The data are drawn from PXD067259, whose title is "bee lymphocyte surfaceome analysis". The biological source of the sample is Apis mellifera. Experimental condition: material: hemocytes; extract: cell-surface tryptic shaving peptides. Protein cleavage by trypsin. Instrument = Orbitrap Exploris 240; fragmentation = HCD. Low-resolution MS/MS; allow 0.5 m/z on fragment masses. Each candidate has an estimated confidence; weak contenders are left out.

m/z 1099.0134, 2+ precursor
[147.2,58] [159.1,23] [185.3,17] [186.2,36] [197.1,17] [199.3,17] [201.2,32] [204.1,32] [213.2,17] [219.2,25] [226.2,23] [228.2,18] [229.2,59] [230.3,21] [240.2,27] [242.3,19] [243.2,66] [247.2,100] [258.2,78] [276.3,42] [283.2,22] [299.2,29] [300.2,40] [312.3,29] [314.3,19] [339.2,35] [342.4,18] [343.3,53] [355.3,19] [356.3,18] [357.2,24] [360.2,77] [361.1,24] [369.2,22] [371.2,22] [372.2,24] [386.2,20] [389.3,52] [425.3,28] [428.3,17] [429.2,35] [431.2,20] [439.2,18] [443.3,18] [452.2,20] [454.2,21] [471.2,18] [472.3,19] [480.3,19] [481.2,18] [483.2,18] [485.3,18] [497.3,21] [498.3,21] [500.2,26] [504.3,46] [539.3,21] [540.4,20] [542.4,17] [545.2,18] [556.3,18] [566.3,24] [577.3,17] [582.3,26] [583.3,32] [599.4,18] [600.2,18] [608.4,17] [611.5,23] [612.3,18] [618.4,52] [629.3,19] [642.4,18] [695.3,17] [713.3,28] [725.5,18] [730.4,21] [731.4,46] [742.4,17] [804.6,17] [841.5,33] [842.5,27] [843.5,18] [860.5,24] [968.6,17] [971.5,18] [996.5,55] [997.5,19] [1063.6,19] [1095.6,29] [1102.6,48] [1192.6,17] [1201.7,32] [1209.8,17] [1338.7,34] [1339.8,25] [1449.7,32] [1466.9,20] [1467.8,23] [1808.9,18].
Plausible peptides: {"MDLANNAEHVNQELNDLEK": 0.99}
Mods: none
Explained intensity: 40%
Source protein: Nucleoprotein TPR isoform X1 (LOC413792, A0A7M7MP33)
Organism: Apis mellifera
Stretches of unproven order: M1-D2, N6-A7, N11-Q12
Ions assigned: b2 = 247.2; y2-H2O = 258.2; b3 = 360.2; b2-H2O = 229.2; y1 = 147.2; b9 = 996.5; y3 = 389.3; y5 = 618.4; y9 = 1102.6; y4 = 504.3; y6 = 731.4; y2 = 276.3; y11 = 1338.7; y10 = 1201.7; b10 = 1095.6; b7-NH3 = 713.3; a2 = 219.2; y11 isotope = 1339.8; y7 = 860.5; b3 isotope = 361.1; y12 = 1467.8; b7 = 730.4; b4 = 431.2; b9 isotope = 997.5; b6-NH3 = 642.4; y8-NH3 = 971.5; b5 = 545.2; b16 = 1808.9; b11-NH3 = 1192.6